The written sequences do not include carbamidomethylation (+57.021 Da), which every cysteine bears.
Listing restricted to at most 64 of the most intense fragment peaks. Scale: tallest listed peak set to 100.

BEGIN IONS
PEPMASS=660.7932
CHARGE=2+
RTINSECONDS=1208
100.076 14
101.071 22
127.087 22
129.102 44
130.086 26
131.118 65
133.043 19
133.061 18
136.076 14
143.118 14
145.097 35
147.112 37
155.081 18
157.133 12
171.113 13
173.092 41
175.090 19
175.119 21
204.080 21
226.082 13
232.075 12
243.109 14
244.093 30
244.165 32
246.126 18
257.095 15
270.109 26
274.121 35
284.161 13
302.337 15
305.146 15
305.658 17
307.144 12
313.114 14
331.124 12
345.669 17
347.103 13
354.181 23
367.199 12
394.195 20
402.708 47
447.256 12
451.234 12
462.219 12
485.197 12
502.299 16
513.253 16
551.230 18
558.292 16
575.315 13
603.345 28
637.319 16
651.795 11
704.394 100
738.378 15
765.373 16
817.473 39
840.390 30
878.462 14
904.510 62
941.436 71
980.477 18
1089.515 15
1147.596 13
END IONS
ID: CADWERPVCK
Certainty: probable
Modified residues: only the fixed ones; Theoretical neutral mass: 1319.5751 Da; Precursor error: -2.4 ppm; Cleavages seen: 4 of 9; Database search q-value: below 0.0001; Precursor neutral mass: 1319.572 Da; Order not fixed by the main ion series: C1-A2, W4-V8
Peak identities: y1-H2O = 129.102; y1-NH3 = 130.086; a1 = 133.043; y1 = 147.112; a2 = 204.080; b2 = 232.075; y2 = 307.144; b3 = 347.103; precursor-H2O++ = 651.795; y8 = 1089.515
Probably mixed in: NNQRPPPPVNQYQSNVK (3+, m/z 660.67): y4 = 447.256; b4 = 513.253; y5 = 575.315; y6 = 738.378; y8 = 980.477

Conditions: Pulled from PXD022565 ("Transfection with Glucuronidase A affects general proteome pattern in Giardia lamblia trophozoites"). The sample comes from Giardia duodenalis assemblage B. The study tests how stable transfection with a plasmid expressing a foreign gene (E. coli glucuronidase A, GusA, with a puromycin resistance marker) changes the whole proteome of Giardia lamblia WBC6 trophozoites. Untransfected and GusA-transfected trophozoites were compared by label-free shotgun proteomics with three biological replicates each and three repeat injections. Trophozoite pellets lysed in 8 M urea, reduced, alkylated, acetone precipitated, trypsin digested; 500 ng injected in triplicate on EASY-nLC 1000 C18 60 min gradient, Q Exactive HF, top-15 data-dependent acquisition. The enzyme used for digestion was trypsin. The spectra come from Q Exactive HF, and fragmentation was by HCD.